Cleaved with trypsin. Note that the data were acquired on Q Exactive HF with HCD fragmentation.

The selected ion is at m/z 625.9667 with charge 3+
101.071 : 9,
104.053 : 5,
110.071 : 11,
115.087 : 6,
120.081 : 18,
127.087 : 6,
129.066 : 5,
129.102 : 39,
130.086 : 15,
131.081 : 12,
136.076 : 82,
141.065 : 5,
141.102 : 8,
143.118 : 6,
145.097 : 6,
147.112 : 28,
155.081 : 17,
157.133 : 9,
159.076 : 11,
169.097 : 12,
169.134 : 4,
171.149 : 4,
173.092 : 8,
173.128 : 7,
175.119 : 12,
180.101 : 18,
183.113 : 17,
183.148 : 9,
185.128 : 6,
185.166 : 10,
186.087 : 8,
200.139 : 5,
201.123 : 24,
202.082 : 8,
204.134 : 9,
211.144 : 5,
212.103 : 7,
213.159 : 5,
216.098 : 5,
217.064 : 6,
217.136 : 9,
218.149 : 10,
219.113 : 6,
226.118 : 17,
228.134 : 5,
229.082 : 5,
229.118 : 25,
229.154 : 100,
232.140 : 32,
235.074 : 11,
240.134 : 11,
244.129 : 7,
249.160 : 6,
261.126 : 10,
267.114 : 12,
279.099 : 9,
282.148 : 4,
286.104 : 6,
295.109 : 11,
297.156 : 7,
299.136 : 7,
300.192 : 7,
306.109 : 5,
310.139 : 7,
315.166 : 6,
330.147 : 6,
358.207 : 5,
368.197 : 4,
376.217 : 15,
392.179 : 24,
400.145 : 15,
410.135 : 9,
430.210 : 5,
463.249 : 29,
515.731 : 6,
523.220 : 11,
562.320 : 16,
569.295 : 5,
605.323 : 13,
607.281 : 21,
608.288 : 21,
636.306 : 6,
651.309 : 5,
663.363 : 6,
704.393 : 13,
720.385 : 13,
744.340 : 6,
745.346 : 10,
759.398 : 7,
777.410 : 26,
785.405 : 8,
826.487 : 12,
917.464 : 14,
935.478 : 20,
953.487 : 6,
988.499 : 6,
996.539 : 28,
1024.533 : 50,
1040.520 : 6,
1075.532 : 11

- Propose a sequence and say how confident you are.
  LDYMIM[Oxidation]SAGTGGTVSGTAK
Posterior probability: 0.98

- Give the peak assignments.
  136.08,Imm-Y
129.10,y1-H2O
463.25,y5
147.11,y1
777.41,y9
229.12,b2
392.18,b3
201.12,a2
935.48,y11
180.10,y4-NH3^2+
226.12,int. VSG-H2O
562.32,y6
130.09,y1-NH3
376.22,y4
917.46,y11-H2O
720.39,y8
523.22,b4
1075.53,y13-H2O
218.15,y2
410.14,int. DYM
759.40,y9-H2O
244.13,int. VSG
988.50,y12-H2O
663.36,y7
315.17,int. GGTV
636.31,b5
358.21,y4-H2O
216.10,int. SAG
200.14,y2-H2O
104.05,Imm-M
306.11,int. M[Oxidation]SA

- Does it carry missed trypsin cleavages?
  None present.

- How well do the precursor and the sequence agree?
  The deviation from the calculated m/z of 625.9657 is +1.5 ppm.